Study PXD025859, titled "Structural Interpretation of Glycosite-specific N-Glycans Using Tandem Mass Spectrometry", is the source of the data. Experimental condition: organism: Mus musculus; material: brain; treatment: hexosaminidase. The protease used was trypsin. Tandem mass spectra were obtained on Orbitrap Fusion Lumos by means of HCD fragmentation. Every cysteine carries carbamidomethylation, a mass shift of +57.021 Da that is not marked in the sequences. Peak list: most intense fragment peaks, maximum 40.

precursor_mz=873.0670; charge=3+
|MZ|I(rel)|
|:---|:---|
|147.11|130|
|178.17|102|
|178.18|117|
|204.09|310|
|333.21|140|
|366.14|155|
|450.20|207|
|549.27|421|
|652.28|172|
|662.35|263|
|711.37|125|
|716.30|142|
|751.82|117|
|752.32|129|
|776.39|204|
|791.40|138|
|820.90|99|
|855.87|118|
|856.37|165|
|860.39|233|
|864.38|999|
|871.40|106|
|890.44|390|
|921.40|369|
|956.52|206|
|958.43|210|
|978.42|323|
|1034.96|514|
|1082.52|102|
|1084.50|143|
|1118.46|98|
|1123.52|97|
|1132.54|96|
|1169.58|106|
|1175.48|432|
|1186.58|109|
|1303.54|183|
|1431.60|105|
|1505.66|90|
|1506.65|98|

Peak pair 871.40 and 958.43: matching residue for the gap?
The distance between the peaks is 87.03, which fits the residue mass of serine (S), 87.03.

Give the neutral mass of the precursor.
In daltons, 2616.179, from (m/z − 1.00728) × 3.

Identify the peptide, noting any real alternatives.
SSFQVLNNPQAQQGCSCGSSFSVK
How sure: 0.99
Close rivals: none

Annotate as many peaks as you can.
147.11 -> y1, 333.21 -> y3, 450.20 -> b4, 549.27 -> b5, 652.28 -> y12++, 662.35 -> b6, 711.37 -> y7, 716.30 -> y13++, 751.82 -> y14++, 752.32 -> y14++ iso1, 776.39 -> b7, 855.87 -> y16-NH3++, 856.37 -> y16-NH3++ iso1, 864.38 -> y16++, 871.40 -> y8, 890.44 -> b8, 921.40 -> y17++, 958.43 -> y9, 978.42 -> y18++, 1034.96 -> y19++, 1084.50 -> y20++, 1118.46 -> y10, 1175.48 -> y11, 1186.58 -> b11, 1303.54 -> y12, 1431.60 -> y13

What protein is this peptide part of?
Iron-sulfur cluster assembly 2 homolog, mitochondrial (ISCA2, Q2TBG7, Bos taurus), residues 128 to 151; it is shared, with other genes numbering 1.

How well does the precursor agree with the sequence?
Calculation gives m/z 873.0638, hence an error of +3.6 ppm.

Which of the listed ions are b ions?
b4, b5, b6, b7, b8 and b11.